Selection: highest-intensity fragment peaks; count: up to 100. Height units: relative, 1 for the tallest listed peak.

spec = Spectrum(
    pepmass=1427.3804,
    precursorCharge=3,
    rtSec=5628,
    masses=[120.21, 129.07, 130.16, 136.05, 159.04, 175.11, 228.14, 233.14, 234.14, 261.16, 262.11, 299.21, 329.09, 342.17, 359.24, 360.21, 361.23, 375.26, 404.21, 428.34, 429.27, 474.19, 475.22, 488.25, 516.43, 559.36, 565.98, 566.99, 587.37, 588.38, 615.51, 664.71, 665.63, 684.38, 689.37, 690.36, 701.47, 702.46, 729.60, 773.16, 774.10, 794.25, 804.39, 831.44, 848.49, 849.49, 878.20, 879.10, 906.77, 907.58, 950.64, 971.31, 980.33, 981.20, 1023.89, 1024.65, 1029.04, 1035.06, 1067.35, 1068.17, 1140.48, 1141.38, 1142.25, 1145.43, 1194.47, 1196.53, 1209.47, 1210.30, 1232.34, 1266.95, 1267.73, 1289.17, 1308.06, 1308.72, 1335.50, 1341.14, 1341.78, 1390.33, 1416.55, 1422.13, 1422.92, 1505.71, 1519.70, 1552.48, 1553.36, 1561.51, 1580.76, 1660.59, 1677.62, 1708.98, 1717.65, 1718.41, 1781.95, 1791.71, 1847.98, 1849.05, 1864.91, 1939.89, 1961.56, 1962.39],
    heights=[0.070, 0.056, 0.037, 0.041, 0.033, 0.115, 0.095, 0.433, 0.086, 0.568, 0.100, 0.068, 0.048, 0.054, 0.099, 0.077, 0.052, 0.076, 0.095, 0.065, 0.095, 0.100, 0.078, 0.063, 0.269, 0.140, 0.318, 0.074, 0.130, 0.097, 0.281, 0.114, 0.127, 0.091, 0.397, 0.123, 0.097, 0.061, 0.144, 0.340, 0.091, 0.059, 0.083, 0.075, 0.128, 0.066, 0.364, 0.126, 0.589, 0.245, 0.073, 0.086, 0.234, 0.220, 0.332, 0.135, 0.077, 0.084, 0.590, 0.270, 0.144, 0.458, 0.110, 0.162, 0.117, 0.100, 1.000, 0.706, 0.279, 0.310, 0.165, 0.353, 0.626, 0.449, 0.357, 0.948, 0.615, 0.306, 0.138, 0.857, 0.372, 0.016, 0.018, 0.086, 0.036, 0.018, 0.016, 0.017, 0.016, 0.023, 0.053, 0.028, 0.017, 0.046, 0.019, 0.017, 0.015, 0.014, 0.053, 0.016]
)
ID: LFVGGLNFNTDEQALEDHFSSFGPISEVVVVKDRETQR, probability 0.99
Modified residues: none | Theoretical neutral mass: 4279.1186 Da | Error: +0.2 ppm | Bonds covered: 23 of 37 | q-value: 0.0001 | From protein: RNA-binding protein 3 (Rbm3, O89086) | Protein positions: 8-45 | Measured neutral mass: 4279.119 Da | Order not fixed by the main ion series: L1-F2, N9-D11, E12-E16, P24-I25, E27-V28, V30-K32, R34-E35, T36-Q37
Peak labels: F immonium (120.21) | y1 (175.11) | a2 (233.14) | b2 (261.16) | b3-18 (342.17) | y3 (404.21) | b5 (474.19) | y8^2 or y4-17 (516.43) | a6 (559.36) | y9^2 (565.98) | b6 (587.37) | y10^2 (615.51) | b7-17 (684.38) | y5 (689.37) | y5 M+1 (690.36) | b7 (701.47) | y12^2 (729.60) | y13^2 (773.16) | y6 (804.39) | b8-17 (831.44) | b8 (848.49) | b8 M+1 (849.49) | y15^2 (878.20) | y16^2 (906.77) | y17^2 (980.33) | y18^2 (1023.89) | y27^3 (1035.06) | y19^2 (1067.35) | y20^2 (1140.48) | y21^2 (1209.47) | y32^3 (1232.34) | y22^2 (1266.95) | y35^3 (1308.06) | y36^3 (1341.14)

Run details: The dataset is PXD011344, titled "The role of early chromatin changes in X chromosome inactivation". The specimen is from Mus musculus. The study examines the order of chromatin and transcription changes during X chromosome loss of activity, induced by doxycycline-driven Xist expression in female mouse embryonic stem cells. To find HDAC3 interaction partners, anti-FLAG immunoprecipitations from endogenously 3xFLAG-tagged HDAC3 cells were compared with untagged parental cells by label-free mass spectrometry, in five replicates each. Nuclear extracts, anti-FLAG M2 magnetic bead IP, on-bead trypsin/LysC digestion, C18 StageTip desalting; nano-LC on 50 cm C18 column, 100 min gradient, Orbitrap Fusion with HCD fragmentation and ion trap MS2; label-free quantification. Cleaved with trypsin. Instrument: Orbitrap Fusion, HCD. Fragments were measured at unit resolution, so match them within 0.5 m/z.